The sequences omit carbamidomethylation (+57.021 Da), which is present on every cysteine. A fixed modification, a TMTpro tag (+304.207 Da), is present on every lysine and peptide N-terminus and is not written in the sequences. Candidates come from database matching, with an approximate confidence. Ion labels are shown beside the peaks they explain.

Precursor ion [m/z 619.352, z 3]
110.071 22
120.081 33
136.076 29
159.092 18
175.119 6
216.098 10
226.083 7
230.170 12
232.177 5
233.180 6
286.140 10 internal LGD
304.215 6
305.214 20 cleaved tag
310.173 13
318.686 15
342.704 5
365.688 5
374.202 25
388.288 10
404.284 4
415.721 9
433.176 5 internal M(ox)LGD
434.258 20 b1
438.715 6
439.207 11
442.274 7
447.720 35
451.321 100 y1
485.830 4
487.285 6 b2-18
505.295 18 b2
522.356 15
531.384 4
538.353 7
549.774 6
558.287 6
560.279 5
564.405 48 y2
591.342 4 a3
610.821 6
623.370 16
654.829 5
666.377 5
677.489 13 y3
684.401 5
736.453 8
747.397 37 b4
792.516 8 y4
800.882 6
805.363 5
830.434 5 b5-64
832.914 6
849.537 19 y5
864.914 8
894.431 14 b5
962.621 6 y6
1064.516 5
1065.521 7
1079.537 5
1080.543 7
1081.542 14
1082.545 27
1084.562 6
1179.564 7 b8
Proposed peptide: EANQM(ox)LGDLIK
How sure: very high
Modifications: oxidation on M5
Chemical formula: C68[13C]14H140N16[15N]4O25S
Calculated mass: 1855.0370 Da
Backbone bonds with an ion: 9 of 10
Precursor neutral mass: 1855.034 Da

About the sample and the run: Source organism: Mus musculus. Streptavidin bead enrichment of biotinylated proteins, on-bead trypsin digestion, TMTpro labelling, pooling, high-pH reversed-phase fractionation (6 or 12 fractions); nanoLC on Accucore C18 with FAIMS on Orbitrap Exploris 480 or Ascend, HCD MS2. Sample conditions: extract: streptavidin-enriched biotinylated proteins; fraction: fraction 5. The digesting enzyme was trypsin. Fragmentation: HCD.